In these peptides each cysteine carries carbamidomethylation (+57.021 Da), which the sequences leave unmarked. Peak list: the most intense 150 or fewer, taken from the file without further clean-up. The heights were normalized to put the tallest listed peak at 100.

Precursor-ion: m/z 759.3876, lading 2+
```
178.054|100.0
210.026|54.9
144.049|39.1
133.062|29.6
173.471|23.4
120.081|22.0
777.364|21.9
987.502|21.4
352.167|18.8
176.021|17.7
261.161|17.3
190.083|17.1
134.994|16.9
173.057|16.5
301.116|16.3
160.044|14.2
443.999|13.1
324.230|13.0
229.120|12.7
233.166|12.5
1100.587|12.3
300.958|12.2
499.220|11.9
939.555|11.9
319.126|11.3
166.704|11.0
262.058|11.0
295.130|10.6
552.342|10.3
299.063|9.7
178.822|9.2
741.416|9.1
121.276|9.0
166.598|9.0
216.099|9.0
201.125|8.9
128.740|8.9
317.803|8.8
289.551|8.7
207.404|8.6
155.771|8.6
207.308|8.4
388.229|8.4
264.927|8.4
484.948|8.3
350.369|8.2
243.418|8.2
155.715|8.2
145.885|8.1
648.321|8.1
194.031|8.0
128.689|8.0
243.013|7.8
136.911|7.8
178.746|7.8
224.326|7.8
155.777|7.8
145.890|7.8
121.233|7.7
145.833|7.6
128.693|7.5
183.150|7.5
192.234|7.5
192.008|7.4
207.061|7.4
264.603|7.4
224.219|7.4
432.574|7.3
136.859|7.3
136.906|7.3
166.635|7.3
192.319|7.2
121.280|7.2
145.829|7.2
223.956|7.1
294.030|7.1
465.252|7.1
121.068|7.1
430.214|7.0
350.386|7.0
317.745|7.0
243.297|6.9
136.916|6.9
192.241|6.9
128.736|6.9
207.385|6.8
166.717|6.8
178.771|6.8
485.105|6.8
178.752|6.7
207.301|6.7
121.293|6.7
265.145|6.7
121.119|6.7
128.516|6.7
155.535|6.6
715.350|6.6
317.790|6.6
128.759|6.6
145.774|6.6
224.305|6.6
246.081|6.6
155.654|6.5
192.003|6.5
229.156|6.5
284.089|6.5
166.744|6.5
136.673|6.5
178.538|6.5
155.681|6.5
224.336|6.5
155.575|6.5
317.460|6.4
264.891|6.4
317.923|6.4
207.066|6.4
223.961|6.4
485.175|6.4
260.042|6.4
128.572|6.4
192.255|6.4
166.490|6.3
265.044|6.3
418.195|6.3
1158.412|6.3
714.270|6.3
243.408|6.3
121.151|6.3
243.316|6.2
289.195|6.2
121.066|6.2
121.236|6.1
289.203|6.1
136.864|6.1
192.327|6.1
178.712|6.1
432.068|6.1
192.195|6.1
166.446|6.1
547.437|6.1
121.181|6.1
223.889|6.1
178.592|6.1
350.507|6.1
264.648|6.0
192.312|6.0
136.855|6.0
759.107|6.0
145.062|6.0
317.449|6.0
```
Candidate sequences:
* MGIQAFEPILVEGN (prob. 0.99)
Modifications: none; Chemical formula: C68H108N16O21S; Monoisotopic mass: 1516.7596 Da; Backbone bonds with an ion: 8 of 13; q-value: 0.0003; Observed mass: 1516.761 Da; Cleavage: one end was not made by the enzyme; Order not fixed by the main ion series: M1-Q4, A5-F6, P8-I9
Explained peaks:
133.062: y1+
120.081: F immonium
777.364: b7+
987.502: b9+
190.083: y2+
173.057: y2-NH3+
301.116: y3-H2O+
1100.587: b10+
319.126: y3+
741.416: y7+
648.321: b6+
430.214: b4+
418.195: y4+

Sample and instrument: The sample analysed here came from Candidatus Kuenenia stuttgartensis. The peptides come from proteins digested with trypsin. Instrument and fragmentation method: Orbitrap Fusion, HCD.